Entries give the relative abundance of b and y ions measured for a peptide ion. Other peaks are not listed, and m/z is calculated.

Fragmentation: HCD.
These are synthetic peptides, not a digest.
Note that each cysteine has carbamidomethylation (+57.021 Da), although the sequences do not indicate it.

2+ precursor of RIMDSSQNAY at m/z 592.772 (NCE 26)
    182.081:43.0 [y1+]
    253.118:22.0 [y2+]
    270.192:6.0 [b2+]
    345.666:2.0 [b6++]
    367.161:7.0 [y3+]
    401.233:14.0 [b3+]
    409.695:6.0 [b7++]
    466.716:51.0 [b8++]
    502.235:100.0 [b9++]
    516.260:20.0 [b4+]
    603.292:26.0 [b5+]
    690.324:34.0 [b6+]
    818.383:78.0 [b7+]
    932.425:64.0 [b8+]
    1003.463:55.0 [b9+]

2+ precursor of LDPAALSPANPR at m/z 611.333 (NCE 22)
    229.118:2.0 [b2+]
    272.172:2.0 [y2+]
    397.208:3.0 [b4+]
    468.245:11.0 [b5+]
    497.277:100.0 [y10++]
    554.305:15.0 [y5+]
    554.791:3.0 [y11++]
    581.329:12.0 [b6+]
    641.337:20.0 [y6+]
    668.361:7.0 [b7+]
    754.421:11.0 [y7+]
    825.458:6.0 [y8+]
    896.495:2.0 [y9+]
    993.548:2.0 [y10+]

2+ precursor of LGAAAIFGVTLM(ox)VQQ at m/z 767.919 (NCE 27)
    147.076:100.0 [y1+]
    242.150:14.8 [b3+]
    275.135:42.0 [y2+]
    313.187:11.1 [b4+]
    374.203:19.8 [y3+]
    384.224:61.7 [b5+]
    497.308:33.3 [b6+]
    521.239:14.8 [y4+]
    644.377:23.5 [b7+]
    701.398:14.8 [b8+]
    735.371:24.7 [y6+]
    800.466:25.9 [b9+]
    1038.529:24.7 [y9+]
    1161.634:30.9 [b12+]
    1260.702:13.6 [b13+]
    1388.761:18.5 [b14+]

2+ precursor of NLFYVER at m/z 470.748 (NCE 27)
    175.119:7.0 [y1+]
    228.134:20.0 [b2+]
    304.162:3.0 [y2+]
    357.184:4.0 [y5++]
    375.203:12.0 [b3+]
    403.230:13.0 [y3+]
    566.293:46.0 [y4+]
    713.362:100.0 [y5+]
    826.446:2.0 [y6+]

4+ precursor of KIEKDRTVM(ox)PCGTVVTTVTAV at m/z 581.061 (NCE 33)
    118.086:100.0 [y1+]
    189.123:54.4 [y2+]
    242.186:8.8 [b2+]
    290.171:11.8 [y3+]
    291.171:1.5 [b7+++]
    371.229:25.0 [b3+]
    373.206:5.9 [b9+++]
    405.557:4.4 [b10+++]
    436.253:2.9 [b7++]
    458.900:2.9 [b11+++]
    477.908:2.9 [b12+++]
    485.788:2.9 [b8++]
    511.590:16.2 [b13+++]
    544.613:7.3 [b14+++]
    559.305:33.8 [b9++]
    577.636:4.4 [b15+++]
    607.832:2.9 [b10++]
    611.318:8.8 [b16+++]
    687.847:5.9 [b11++]
    711.706:4.4 [b19+++]
    716.358:14.7 [b12++]
    735.385:13.2 [b20+++]
    766.882:45.6 [b13++]
    816.416:73.5 [b14++]
    865.950:33.8 [b15++]
    916.474:11.8 [b16++]
    966.998:5.9 [b17++]
    1117.603:5.9 [b9+]

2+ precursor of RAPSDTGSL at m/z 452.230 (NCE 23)
    132.102:52.0 [y1+]
    219.134:39.0 [y2+]
    228.146:6.0 [b2+]
    276.155:7.0 [y3+]
    314.656:5.0 [b6++]
    343.167:8.0 [b7++]
    377.203:4.0 [y4+]
    386.683:25.0 [b8++]
    412.230:3.0 [b4+]
    527.257:23.0 [b5+]
    628.305:30.0 [b6+]
    676.315:5.0 [y7+]
    685.326:82.0 [b7+]
    772.358:100.0 [b8+]

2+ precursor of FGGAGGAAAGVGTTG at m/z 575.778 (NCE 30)
    177.087:100.0 [y2+]
    205.097:21.0 [b2+]
    262.119:42.0 [b3+]
    278.135:11.0 [y3+]
    333.156:16.0 [b4+]
    335.156:5.0 [y4+]
    390.177:7.0 [b5+]
    434.225:5.0 [y5+]
    447.199:4.0 [b6+]
    491.246:11.0 [y6+]
    518.236:10.0 [b7+]
    562.283:6.0 [y7+]
    589.273:14.0 [b8+]
    660.310:14.0 [b9+]
    717.331:27.0 [b10+]
    816.400:17.0 [b11+]
    873.421:12.0 [b12+]
    974.469:6.0 [b13+]

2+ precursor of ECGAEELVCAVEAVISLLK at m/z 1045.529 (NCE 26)
    147.113:2.0 [y1+]
    260.197:5.0 [y2+]
    290.081:7.0 [b2+]
    347.102:5.0 [b3+]
    373.281:4.0 [y3+]
    418.139:12.0 [b4+]
    460.313:18.0 [y4+]
    547.182:12.0 [b5+]
    573.397:15.0 [y5+]
    672.465:7.0 [y6+]
    676.224:13.0 [b6+]
    743.503:9.0 [y7+]
    789.308:22.0 [b7+]
    872.545:21.0 [y8+]
    888.377:19.0 [b8+]
    971.614:19.0 [y9+]
    1042.651:25.0 [y10+]
    1048.407:4.0 [b9+]
    1119.445:6.0 [b10+]
    1202.681:100.0 [y11+]
    1218.513:5.0 [b11+]
    1301.750:64.0 [y12+]
    1347.556:2.0 [b12+]
    1414.834:29.0 [y13+]
    1418.593:2.0 [b13+]
    1517.661:3.0 [b14+]
    1543.876:20.0 [y14+]
    1630.745:1.0 [b15+]
    1672.919:12.0 [y15+]
    1743.956:2.0 [y16+]
    1800.978:5.0 [y17+]

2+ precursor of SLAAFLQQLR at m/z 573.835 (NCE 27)
    175.119:13.0 [y1+]
    201.123:76.0 [b2+]
    272.160:70.0 [b3+]
    288.203:10.0 [y2+]
    329.206:2.0 [y5++]
    343.198:29.0 [b4+]
    402.740:21.0 [y6++]
    416.262:19.0 [y3+]
    438.259:5.0 [y7++]
    473.777:16.0 [y8++]
    490.266:12.0 [b5+]
    530.319:2.0 [y9++]
    544.320:61.0 [y4+]
    603.350:4.0 [b6+]
    657.404:76.0 [y5+]
    731.409:1.0 [b7+]
    804.473:100.0 [y6+]
    859.467:2.0 [b8+]
    875.510:72.0 [y7+]
    946.547:100.0 [y8+]
    972.551:1.0 [b9+]